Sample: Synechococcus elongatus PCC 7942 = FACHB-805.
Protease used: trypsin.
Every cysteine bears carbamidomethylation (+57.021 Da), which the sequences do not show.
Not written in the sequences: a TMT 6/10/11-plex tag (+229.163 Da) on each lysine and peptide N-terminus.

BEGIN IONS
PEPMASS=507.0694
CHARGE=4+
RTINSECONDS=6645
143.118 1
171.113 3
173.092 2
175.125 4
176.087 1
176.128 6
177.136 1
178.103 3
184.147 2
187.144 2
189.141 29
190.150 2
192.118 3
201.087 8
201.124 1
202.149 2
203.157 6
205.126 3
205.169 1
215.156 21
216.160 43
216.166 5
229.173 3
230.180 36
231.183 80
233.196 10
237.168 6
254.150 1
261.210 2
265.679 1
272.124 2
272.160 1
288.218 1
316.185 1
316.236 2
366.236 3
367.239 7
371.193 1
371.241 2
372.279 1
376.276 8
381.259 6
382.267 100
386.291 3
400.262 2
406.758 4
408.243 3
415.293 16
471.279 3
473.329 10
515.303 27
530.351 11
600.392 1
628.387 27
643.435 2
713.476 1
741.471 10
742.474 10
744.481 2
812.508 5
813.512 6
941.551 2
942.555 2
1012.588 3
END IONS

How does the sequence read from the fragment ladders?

Converting the precursor at m/z 507.0694 (4+) to neutral mass gives 2024.248 Da.

Starting from water plus a proton (19.018), the y series reads from the C-terminus:
y1 376.276: +357.258 = K(+229.16)
y2 473.329: +97.053 = P
y3 530.351: +57.022 = G
y4 643.435: +113.084 = L/I
y5 744.481: +101.046 = T
The whole peptide (MH+) lies 1280.77 above the last y ion, matching a gap that this step does not resolve

b series | from N-terminus | start H+ (1.007):
b ion 515.303: +514.296 = tentatively E + R, or V + W, after taking off the terminal +229.16, order unknown
b ion 628.387: +113.084 = L/I
b ion 741.471: +113.084 = L/I
b ion 812.508: +71.037 = A
b ion 941.551: +129.043 = E
b ion 1012.588: +71.037 = A

b 1012.588 plus y 744.481 differs from the neutral mass plus two protons by 269.19 = tentatively L/I + R, order unknown

The steps fix <gap 514.296>LLAEA<gap 269.19>TLGPK, where a mass stands for residues that they leave open. Any L could be I.

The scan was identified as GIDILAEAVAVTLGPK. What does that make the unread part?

- [TMT6plex]-GID: calculated 514.295, observed 514.296
- VAV: calculated 269.174, observed 269.19
The whole peptide comes to 2024.229 Da, against 2024.248 measured.

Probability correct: 0.90
Matched peaks: 382.267 (b2-H2O), 628.387 (b4), 515.303 (b3), 530.351 (y3), 741.471 (b5), 473.329 (y2), 376.276 (y1), 237.168 (y2++), 812.508 (b6), 1012.588 (b8), 942.555 (b7 iso1), 272.124 (internal AEA), 941.551 (b7), 744.481 (y5), 643.435 (y4), 600.392 (a4), 272.160 (internal AVT), 254.150 (internal AVT-H2O), 371.193 (internal AEAV), 372.279 (a2), 713.476 (a5), 265.679 (y3++)